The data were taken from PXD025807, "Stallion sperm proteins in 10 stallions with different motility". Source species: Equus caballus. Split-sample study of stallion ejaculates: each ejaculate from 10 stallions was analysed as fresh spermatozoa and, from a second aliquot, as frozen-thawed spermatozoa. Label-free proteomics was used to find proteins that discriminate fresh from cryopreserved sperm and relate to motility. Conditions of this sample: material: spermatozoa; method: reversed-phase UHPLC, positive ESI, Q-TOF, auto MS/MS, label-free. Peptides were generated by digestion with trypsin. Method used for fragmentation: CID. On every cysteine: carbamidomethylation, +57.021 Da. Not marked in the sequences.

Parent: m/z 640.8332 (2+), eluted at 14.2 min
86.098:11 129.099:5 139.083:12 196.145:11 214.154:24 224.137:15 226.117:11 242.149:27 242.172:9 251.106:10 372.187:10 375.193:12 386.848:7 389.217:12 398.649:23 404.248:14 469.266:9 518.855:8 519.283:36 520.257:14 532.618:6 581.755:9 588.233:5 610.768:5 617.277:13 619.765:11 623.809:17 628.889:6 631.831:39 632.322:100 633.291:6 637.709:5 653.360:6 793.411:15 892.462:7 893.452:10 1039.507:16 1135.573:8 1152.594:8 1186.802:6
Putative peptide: QLFMSGVNKEK
Reliability: confident, 99%
Also possible: -
Modifications: none
Elemental formula: C56H93N15O17S
Calculated mass: 1279.6595 Da
Share of listed intensity explained: 53%
Bond coverage: 5 of 10
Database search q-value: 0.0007
Source protein: ADP/ATP translocase (SLC25A31, F7DPW3)
Protein's organism: Equus caballus
Observed mass: 1279.652 Da
Order not shown by the fragments: S5-N8, K9-K11
Fragment matches: 86.098 -> imm(L/I) | 214.154 -> a2+ | 224.137 -> b2-H2O+ | 242.149 -> b2+ | 372.187 -> b3-NH3+ | 389.217 -> b3+ | 404.248 -> y3+ | 520.257 -> b4+ | 631.831 -> precursor-H2O++ | 632.322 -> precursor-NH3++ | 892.462 -> y8+ | 1039.507 -> y9+ | 1135.573 -> y10-NH3+ | 1152.594 -> y10+